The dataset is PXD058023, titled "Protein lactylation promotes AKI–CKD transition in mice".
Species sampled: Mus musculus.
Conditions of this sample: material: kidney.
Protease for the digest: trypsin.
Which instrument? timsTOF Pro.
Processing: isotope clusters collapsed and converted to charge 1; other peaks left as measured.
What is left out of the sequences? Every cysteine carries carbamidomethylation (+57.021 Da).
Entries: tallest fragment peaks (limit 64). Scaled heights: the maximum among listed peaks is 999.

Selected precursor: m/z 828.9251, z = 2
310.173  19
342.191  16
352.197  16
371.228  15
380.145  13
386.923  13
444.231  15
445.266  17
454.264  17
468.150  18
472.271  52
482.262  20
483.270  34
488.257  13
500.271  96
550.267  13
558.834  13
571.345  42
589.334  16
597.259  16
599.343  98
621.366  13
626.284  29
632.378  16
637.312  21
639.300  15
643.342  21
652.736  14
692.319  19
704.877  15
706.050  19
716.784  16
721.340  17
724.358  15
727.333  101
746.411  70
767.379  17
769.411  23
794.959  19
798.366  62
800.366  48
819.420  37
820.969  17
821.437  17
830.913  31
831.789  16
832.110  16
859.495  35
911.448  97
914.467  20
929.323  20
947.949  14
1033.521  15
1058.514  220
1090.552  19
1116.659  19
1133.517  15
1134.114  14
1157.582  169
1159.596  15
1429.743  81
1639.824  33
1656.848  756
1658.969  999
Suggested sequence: EVGK[hydroxyisobutyryl]VFLATNSDYK
How sure: 85%
Alternatives: anything else [15%]
Mods: hydroxyisobutyrylation on K4 | Precursor mass error: -3.0 ppm | Bonds covered: 7 of 13 | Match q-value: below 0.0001 | Protein: Cytosolic purine 5'-nucleotidase (Nt5c2, Q3V1L4) | Protein's organism: Mus musculus | Observed mass: 1655.836 Da | Residues the ladder does not order: E1-K4, N10-D12, Y13-K14
Assigned peaks: 1656.848 precursor | 1058.514 y9 | 1157.582 y10 | 727.333 y6 | 599.343 b5 | 911.448 y8 | 500.271 b4 | 746.411 b6 | 798.366 y7 | 571.345 a5 | 859.495 b7 | 626.284 y5 | 482.262 b4-18 | 310.173 y2 | 371.228 VGK[hydroxyisobutyryl] internal